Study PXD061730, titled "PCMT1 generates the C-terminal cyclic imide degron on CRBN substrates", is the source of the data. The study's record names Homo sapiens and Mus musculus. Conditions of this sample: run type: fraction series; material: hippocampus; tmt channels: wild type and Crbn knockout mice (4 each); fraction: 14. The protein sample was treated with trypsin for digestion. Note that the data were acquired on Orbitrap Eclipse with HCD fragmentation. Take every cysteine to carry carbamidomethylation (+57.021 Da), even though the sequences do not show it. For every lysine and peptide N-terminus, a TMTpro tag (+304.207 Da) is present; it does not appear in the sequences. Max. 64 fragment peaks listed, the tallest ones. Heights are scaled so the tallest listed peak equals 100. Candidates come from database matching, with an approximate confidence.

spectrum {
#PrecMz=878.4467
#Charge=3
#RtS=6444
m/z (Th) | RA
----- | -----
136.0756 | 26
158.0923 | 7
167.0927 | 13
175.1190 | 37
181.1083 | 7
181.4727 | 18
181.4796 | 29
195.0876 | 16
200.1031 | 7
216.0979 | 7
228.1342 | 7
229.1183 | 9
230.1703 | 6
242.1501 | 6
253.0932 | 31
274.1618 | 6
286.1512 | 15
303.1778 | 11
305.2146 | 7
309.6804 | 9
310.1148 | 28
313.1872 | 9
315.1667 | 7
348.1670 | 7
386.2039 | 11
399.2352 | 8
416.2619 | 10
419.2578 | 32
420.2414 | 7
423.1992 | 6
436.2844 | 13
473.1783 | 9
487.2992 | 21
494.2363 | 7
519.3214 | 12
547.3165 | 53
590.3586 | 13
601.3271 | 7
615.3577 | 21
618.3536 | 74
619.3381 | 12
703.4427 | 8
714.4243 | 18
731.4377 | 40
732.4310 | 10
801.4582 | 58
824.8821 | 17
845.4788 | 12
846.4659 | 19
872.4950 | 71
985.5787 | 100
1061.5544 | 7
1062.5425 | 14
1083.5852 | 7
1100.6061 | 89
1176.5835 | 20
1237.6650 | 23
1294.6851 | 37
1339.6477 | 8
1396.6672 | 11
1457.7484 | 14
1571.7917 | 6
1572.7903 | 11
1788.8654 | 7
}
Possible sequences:
#1 NQALN(deam)TDNYGHDLASVQALQR [low, 45%]
#2 NQALNTDN(deam)YGHDLASVQALQR [low, 45%]
Too few site-determining ions to place the modification firmly.
Neutral mass: 2632.318 Da
Peaks accounted for under the best match: 136.0756 [immonium Y], 158.0923 [y1-NH3], 167.0927 [internal GH-CO], 175.1190 [y1], 195.0876 [internal GH], 200.1031 [internal QA], 228.1342 [internal VQ], 229.1183 [internal LN(deam)], 242.1501 [internal LQ], 253.0932 [internal HD], 286.1512 [y2-NH3], 303.1778 [y2], 305.2146 [cleaved tag], 310.1148 [internal GHD], 313.1872 [internal QAL], 315.1667 [internal SVQ], 386.2039 [internal ASVQ], 399.2352 [y3-NH3], 416.2619 [y3], 419.2578 [b1], 423.1992 [internal GHDL], 473.1783 [internal YGHD], 487.2992 [y4], 519.3214 [a2], 547.3165 [b2], 590.3586 [a3], 601.3271 [b3-NH3], 615.3577 [y5], 618.3536 [b3], 619.3381 [y11++], 703.4427 [a4], 714.4243 [y6], 731.4377 [b4], 801.4582 [y7], 824.8821 [b12++], 846.4659 [b5], 872.4950 [y8], 985.5787 [y9], 1062.5425 [b7], 1083.5852 [y10-NH3], 1100.6061 [y10], 1176.5835 [b8], 1237.6650 [y11], 1294.6851 [y12], 1339.6477 [b9], 1396.6672 [b10], 1457.7484 [y13], 1571.7917 [y14], 1572.7903 [y14 isotope]